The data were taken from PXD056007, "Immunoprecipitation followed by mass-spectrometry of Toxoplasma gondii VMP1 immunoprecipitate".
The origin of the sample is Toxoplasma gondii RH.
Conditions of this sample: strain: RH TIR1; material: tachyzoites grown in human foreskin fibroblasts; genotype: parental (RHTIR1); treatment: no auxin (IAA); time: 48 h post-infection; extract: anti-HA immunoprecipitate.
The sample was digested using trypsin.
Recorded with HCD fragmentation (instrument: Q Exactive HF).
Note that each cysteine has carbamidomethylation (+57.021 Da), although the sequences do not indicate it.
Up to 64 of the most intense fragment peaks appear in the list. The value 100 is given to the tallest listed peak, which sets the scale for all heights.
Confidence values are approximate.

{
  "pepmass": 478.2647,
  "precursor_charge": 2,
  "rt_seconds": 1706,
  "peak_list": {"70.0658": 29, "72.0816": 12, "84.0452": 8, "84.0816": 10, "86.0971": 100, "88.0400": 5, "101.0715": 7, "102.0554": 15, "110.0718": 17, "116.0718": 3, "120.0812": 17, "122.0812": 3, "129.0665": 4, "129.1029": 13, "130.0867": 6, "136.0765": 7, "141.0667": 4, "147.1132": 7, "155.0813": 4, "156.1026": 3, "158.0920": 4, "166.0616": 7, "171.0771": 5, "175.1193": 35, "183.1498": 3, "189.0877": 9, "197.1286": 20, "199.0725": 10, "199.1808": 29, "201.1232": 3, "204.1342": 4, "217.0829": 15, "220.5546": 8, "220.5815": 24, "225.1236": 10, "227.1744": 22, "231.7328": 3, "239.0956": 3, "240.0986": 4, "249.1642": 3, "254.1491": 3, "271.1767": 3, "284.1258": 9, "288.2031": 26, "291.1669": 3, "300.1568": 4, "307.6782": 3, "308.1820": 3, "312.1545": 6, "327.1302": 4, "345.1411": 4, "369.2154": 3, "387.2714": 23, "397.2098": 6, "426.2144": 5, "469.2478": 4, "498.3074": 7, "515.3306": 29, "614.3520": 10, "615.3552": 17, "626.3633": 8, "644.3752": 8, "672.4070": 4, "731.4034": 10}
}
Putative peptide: (-17.03)-QLSEQVLR - very high
Modified residues: cyclisation to pyroglutamate on the N-terminus
Calculated monoisotopic mass: 954.5134 Da
Mass error: +1.5 ppm
Explained intensity: 53%
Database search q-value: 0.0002
Residues the ladder does not order: Q1-L2
Ions assigned:
  175.1193 y1
  288.2031 y2
  387.2714 y3
  515.3306 y4
  644.3752 y5
  731.4034 y6
  225.1236 b2
  312.1545 b3
  158.0920 y1-17
  271.1767 y2-17
  498.3074 y4-17
  626.3633 y5-18
  84.0452 a1
  197.1286 a2
  189.0877 internal SE-28
  199.0725 internal SE-18
  201.1232 internal LS
  217.0829 internal SE
  327.1302 internal SEQ-18
  345.1411 internal SEQ
  72.0816 V immonium
  86.0971 L/I immonium
  101.0715 Q immonium
  102.0554 E immonium